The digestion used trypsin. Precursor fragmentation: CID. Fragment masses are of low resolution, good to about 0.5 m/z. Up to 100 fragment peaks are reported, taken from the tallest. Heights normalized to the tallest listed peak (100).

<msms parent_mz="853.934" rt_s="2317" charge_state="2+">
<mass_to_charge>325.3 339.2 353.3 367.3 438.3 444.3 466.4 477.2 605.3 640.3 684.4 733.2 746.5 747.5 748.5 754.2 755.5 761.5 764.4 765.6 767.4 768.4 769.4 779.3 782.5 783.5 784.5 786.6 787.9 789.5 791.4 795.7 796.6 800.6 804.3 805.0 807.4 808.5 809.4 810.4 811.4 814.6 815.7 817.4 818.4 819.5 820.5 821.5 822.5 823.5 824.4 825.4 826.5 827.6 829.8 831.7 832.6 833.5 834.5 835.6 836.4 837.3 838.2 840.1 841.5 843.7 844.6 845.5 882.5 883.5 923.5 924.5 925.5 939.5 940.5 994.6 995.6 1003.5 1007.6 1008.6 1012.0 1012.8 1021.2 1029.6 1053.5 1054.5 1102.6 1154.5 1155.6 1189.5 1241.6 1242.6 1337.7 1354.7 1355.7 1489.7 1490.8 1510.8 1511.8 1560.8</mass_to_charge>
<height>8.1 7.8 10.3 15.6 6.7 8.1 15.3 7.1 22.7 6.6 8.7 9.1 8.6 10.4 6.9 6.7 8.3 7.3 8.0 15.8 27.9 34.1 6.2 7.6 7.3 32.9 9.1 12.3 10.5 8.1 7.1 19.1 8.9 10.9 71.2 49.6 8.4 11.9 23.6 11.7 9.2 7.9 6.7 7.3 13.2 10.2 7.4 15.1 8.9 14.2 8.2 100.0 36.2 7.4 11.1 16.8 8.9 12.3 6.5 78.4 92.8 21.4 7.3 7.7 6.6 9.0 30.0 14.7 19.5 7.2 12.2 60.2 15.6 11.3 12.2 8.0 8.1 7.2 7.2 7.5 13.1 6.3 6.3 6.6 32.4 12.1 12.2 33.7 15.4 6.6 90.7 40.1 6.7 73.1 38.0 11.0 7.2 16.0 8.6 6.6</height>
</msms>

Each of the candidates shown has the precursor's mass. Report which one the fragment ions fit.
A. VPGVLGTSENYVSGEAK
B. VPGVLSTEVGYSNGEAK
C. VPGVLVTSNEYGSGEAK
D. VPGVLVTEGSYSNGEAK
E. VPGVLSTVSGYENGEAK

Option B.

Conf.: secure, 99%
Fragment ions: a(4) (325.3); b(4) (353.3); a(5) (438.3); b(5) (466.4); y(6) (605.3); a(8) (755.5); y(7) (768.4); y(7) 13C (769.4); b(8) (783.5); b(8) 13C (784.5); y(16)^2 (804.3); y(8)-H2O (807.4); y(8) (825.4); y(8) 13C (826.5); precursor-H2O^2 (844.6); b(9) (882.5); b(9) 13C (883.5); y(9) (924.5); y(9) 13C (925.5); b(10) (939.5); y(10) (1053.5); y(10) 13C (1054.5); b(11) (1102.6); y(11) (1154.5); y(11) 13C (1155.6); b(12) (1189.5); y(12) (1241.6); y(12) 13C (1242.6); y(13)-NH3 (1337.7); y(13) (1354.7); y(13) 13C (1355.7); b(15) (1489.7); b(15) 13C (1490.8); y(15) (1510.8); y(15) 13C (1511.8); b(16) (1560.8)